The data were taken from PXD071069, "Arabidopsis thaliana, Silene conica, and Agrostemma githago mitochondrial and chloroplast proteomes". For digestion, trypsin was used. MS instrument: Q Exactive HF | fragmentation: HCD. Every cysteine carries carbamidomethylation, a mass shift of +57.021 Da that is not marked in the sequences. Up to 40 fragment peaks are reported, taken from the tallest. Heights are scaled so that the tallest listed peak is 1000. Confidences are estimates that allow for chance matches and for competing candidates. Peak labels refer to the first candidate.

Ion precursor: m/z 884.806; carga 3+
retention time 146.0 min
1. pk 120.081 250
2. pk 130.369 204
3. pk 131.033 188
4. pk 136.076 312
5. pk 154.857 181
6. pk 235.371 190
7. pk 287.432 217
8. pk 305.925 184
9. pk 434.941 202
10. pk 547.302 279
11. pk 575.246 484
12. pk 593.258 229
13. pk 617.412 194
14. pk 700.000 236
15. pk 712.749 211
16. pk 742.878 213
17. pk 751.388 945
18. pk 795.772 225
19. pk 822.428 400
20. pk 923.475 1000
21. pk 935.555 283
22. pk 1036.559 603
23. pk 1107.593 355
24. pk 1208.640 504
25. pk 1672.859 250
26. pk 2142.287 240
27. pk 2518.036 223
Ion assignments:
120.08  imm F
136.08  imm Y
547.30  y5
575.25  b6-H2O
593.26  b6
751.39  y7
822.43  y8
923.48  y9
1036.56  y10
1107.59  y11
1208.64  y12
Possible identities:
  YGDGTVPLSLSLGALTAITAGFAMIGR (probable, 90%)
PTMs: none
Calculated mass: 2651.3993 Da
Explained intensity: 61%
Observed mass: 2651.396 Da